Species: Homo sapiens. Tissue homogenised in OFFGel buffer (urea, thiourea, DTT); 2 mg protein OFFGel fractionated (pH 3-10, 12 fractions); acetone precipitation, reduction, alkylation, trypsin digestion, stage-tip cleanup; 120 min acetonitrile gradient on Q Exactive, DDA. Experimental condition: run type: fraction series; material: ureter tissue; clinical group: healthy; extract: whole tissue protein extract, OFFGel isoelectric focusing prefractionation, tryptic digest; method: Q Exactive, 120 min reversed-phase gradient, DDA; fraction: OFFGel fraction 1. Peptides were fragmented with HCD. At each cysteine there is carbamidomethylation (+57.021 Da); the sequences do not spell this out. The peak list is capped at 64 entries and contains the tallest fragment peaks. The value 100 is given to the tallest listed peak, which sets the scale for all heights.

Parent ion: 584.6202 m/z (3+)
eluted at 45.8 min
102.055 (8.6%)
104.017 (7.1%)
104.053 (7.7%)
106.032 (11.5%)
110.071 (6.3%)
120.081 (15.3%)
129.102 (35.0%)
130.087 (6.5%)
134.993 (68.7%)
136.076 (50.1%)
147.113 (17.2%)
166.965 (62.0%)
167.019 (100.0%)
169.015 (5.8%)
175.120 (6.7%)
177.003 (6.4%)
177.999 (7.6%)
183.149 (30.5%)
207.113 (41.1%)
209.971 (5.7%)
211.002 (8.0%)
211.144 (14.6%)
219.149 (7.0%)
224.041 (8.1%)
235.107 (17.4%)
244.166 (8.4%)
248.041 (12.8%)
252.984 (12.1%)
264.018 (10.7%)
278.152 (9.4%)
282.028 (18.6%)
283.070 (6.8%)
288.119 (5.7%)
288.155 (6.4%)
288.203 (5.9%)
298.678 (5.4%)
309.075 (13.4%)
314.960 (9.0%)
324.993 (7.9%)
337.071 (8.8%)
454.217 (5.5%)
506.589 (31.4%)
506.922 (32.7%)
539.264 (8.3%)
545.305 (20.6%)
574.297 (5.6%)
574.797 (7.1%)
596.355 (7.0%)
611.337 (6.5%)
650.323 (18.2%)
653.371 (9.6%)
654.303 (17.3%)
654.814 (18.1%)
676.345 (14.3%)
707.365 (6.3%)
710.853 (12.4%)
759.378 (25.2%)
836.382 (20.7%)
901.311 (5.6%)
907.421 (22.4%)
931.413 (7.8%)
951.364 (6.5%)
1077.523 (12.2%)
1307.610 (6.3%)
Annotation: 147.113 -> y1 +K, 278.152 -> y2 +M, 836.382 -> y7, 907.421 -> y8 +A, 454.217 -> y8++, 1077.523 -> y10 +GL, 539.264 -> y10++, 1307.610 -> y12 +TE, 654.303 -> y12++, 710.853 -> y13++ +L, 759.378 -> y14++ +P, 506.589 -> y14+++, 235.107 -> b2 +YA, 129.102 -> y1-H2O, 130.087 -> y1-NH3, 207.113 -> a2, 288.119 -> internal TEG, 611.337 -> internal PLTEGL, 102.055 -> E immonium, 104.053 -> M immonium, 136.076 -> Y immonium, 506.922 -> y14+++ 13C
Likeliest peptide: YAPLTEGLAGDEKEMK, very high, 99%
Mods: none | Elemental formula: C76H122N18O27S | Share of listed intensity explained: 39% | Bonds covered: 8 of 15 | Protein: Collagen alpha-1(XIV) chain (COL14A1, Q05707)